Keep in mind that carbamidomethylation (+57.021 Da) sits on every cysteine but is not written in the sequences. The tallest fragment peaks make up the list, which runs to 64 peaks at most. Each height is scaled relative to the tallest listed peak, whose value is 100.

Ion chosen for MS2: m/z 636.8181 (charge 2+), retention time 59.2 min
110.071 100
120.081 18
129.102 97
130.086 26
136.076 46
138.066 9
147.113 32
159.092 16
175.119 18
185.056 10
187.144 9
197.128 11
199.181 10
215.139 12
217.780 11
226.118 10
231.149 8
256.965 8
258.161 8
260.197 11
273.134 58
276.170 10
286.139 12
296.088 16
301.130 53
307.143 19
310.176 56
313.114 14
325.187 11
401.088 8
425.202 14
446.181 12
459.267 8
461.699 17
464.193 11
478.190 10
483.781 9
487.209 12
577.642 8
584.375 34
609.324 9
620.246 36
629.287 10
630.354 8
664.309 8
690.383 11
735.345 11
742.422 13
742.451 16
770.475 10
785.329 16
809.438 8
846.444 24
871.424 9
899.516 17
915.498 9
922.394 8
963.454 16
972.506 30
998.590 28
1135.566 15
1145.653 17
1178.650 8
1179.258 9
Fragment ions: 147.113 (y1 +K); 310.176 (y2 +Y); 425.202 (y3 +D); 609.324 (y5 +AI); 809.438 (y7 +SI); 972.506 (y8 +Y); 1135.566 (y9 +Y); 301.130 (b2 +HY); 464.193 (b3 +Y); 664.309 (b5 +SI); 735.345 (b6 +A); 963.454 (b8 +ID); 129.102 (y1-H2O); 130.086 (y1-NH3); 446.181 (b3-H2O); 273.134 (a2); 110.071 (imm(H)); 136.076 (imm(Y))
Proposed sequence: HYYSIAIDYK
How sure: very high, 99%
Formula: C61H85N13O17 | Intensity explained: 50% | Backbone bonds with an ion: 8 of 9 | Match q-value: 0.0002 | Protein: Mov34-domain-containing protein (A0A0F7SYE1) | Protein positions: 200-209 | Taxon: Phaffia rhodozyma
Another precursor seems to contribute: KFVESVPQVLK, 2+, precursor 637.38. Ions: 260.197 (y2); 276.170 (b2); 584.375 (y5); 690.383 (b6); 770.475 (y7); 899.516 (y8); 915.498 (b8); 998.590 (y9); 1145.653 (y10)

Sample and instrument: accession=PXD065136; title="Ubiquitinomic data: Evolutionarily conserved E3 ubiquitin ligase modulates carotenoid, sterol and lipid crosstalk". The biological source of the sample is Phaffia rhodozyma. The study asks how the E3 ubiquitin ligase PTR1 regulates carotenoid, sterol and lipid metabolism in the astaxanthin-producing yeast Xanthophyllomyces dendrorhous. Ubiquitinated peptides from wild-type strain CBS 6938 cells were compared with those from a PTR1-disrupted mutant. Sample details: strain: CBS 6938; material: cells; time: 12 h culture; extract: K-ε-GG ubiquitin remnant peptide enrichment. Protease for the digest: trypsin. Spectra were recorded on Q Exactive HF-X using HCD fragmentation.